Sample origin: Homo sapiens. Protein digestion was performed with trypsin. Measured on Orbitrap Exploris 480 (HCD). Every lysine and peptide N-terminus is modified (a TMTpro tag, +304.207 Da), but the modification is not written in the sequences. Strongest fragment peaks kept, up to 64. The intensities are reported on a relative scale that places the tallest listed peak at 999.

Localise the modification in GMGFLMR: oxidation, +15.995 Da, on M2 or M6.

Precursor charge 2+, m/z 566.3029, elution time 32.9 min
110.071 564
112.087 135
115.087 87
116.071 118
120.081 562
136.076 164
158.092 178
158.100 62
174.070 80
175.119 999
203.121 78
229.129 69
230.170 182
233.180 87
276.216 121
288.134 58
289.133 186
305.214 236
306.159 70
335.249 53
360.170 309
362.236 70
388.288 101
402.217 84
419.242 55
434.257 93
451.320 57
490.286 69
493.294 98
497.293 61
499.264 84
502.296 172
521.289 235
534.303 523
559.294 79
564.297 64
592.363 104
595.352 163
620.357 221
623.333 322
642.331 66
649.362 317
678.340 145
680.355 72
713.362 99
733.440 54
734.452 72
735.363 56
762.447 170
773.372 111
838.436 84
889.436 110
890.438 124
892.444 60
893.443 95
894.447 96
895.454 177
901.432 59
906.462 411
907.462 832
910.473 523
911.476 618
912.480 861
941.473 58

Result: site M2, GM[Oxidation]GFLMR. The site that agrees with y2 at 306.159, y5 at 623.333 and b4 at 713.362 is M2 and not M6.

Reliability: 99%
Peak labels:
112.09: immonium R-NH3
120.08: immonium F
158.09: y1-NH3
175.12: y1
289.13: y2-NH3
305.21: cleaved tag
306.16: y2
362.24: b1
402.22: y3-NH3
419.24: y3
502.30: b3-CH4SO
534.30: p-CH4SO++
623.33: y5
649.36: b4-CH4SO
713.36: b4
762.45: b5-CH4SO